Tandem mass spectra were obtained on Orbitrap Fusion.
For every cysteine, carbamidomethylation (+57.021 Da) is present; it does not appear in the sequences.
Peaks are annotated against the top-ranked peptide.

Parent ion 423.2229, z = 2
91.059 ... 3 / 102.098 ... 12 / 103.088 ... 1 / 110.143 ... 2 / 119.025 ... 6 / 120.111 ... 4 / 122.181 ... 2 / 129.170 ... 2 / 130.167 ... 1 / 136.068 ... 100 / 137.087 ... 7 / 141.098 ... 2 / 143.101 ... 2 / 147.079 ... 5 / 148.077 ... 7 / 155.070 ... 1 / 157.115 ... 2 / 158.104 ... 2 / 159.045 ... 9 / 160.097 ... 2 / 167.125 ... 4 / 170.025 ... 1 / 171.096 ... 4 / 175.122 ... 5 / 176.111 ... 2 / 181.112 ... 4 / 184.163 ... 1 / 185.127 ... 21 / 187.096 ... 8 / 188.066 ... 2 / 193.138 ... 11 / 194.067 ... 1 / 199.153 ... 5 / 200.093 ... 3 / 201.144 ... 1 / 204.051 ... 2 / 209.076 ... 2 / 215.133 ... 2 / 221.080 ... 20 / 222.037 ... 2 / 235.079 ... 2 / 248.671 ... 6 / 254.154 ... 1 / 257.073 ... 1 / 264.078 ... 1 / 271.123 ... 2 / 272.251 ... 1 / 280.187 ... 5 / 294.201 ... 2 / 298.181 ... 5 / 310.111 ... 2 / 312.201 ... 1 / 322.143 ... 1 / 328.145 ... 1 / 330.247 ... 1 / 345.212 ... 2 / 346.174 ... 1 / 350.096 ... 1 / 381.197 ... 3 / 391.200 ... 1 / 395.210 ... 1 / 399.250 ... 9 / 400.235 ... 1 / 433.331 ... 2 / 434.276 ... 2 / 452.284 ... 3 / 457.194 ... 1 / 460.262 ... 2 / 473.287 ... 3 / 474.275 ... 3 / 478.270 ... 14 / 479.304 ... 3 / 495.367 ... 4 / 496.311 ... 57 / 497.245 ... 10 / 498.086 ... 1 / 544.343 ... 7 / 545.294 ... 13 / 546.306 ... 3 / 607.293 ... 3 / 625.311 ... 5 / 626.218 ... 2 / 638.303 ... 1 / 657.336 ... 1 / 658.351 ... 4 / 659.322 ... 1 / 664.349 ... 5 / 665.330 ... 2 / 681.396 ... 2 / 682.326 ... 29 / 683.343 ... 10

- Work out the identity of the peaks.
  185.127 [y1], 322.143 [a3], 399.250 [y3], 479.304 [y4-NH3], 496.311 [y4], 664.349 [y6-H2O], 665.330 [y6-NH3]

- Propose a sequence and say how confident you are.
  - YGEPTLR(+10.01) (very strong)

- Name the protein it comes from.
  26S proteasome non-ATPase regulatory subunit 2 (PSMD2, Q13200), residues 681 to 687.

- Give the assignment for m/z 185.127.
  The ion y1 gives the peak at m/z 185.127; it corresponds to the last residue (R), charge 1+.

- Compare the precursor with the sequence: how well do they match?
  We calculate m/z 423.2232, so the error is -0.7 ppm.